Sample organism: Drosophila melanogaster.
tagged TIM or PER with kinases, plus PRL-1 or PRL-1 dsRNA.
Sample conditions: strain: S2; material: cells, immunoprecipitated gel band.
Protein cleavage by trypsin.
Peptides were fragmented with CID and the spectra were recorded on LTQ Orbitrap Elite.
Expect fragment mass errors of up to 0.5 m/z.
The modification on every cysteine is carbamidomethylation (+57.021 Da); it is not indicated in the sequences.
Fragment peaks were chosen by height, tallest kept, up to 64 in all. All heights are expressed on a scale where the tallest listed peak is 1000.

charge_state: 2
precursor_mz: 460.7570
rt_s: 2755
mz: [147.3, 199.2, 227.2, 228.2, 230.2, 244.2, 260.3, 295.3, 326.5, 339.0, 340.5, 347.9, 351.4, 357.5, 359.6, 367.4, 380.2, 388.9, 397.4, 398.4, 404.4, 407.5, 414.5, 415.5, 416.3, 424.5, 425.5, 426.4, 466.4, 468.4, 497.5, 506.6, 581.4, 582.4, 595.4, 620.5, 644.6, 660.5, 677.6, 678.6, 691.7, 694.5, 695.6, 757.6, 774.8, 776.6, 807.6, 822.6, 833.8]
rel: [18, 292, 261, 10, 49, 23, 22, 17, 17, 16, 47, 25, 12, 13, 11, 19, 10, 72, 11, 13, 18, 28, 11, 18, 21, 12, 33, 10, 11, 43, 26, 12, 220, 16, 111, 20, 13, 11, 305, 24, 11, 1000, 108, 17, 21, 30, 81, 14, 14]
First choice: ILVEN(+0.98)GFK
Certainty: 0.95
Theoretical neutral mass: 919.5015 Da
Precursor error: -2.2 ppm
Bond coverage: 3 of 7
Measured neutral mass: 919.499 Da
Order not shown by the fragments: E4-K8
Fragment matches: y5+ = 595.4, y6+ = 694.5, y6++ = 347.9, y7+ = 807.6, b2+ = 227.2, a2+ = 199.2, y6+ isotope = 695.6